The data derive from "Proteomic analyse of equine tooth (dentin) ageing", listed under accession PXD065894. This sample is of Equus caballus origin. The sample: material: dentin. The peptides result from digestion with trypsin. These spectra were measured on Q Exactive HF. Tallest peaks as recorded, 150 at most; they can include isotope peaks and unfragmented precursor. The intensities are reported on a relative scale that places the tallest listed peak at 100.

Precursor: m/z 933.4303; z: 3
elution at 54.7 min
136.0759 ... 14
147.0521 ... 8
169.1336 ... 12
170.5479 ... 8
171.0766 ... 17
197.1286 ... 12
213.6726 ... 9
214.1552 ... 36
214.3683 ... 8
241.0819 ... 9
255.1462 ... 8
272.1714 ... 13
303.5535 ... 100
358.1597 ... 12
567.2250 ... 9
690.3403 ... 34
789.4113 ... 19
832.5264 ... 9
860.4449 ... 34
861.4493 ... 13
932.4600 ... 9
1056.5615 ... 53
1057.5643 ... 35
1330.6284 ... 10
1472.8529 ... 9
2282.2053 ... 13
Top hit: QIIDEEETQFM(+15.99)SNC(+57.02)PVAVTESTPR at M+1 (highly likely, 90%)
Formula: C116H185N31O45S2; Calculated monoisotopic mass: 2796.2582 Da; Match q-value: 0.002; From protein: Spondin-1 (SPON1, F6TRQ6); Protein positions: 132-155; Observed mass: 2797.269 Da (M+1 peak)
Ion assignments: y10 (1056.5615), a2 (214.1552), y10 isotope (1057.5643), y8 (860.4449), y6 (690.3403), y7 (789.4113), y2 (272.1714), y8 isotope (861.4493), internal-PV-CO (169.1336), internal-PV (197.1286), internal-IDE (358.1597), y12 (1330.6284), y2-NH3 (255.1462)